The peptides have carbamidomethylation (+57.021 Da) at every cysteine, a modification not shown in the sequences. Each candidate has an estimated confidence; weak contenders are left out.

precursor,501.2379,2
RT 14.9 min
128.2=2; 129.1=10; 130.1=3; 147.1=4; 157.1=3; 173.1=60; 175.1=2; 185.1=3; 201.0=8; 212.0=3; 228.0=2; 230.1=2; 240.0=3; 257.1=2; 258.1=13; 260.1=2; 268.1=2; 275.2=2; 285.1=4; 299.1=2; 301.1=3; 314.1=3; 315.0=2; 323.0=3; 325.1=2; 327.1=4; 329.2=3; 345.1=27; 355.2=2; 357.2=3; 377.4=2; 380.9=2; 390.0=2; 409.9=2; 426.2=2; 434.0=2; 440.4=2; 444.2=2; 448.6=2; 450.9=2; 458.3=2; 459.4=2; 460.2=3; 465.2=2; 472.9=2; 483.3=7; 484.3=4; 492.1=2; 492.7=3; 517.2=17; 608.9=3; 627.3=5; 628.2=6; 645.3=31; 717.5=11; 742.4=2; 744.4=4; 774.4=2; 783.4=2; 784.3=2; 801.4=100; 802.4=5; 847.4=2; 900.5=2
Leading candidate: TVGVQGDCR(+10)
Confidence: secure, 99%
PTMs: a heavy SILAC label on R9
Theoretical neutral mass: 1000.4635 Da
Error: -2.3 ppm
Cleavages seen: 8 of 8
From protein: GMP synthase [glutamine-hydrolyzing] (GMPS, P49915)
Location: 516-524
Protein's organism: Homo sapiens
Stretches of unproven order: none
Ion assignments: 173.1: a2; 185.1: y1; 201.0: b2; 258.1: b3; 327.1: y2-18; 329.2: a4; 345.1: y2; 357.2: b4; 460.2: y3; 517.2: y4; 627.3: y5-18; 628.2: y5-17; 645.3: y5; 744.4: y6; 784.3: y7-17; 801.4: y7; 802.4: y7 isotope; 900.5: y8

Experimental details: The sample material stems from Homo sapiens. Protein digestion was performed with trypsin. Fragmentation was carried out by HCD, with Orbitrap Ascend as the instrument. Fragment masses are of low resolution, good to about 0.5 m/z.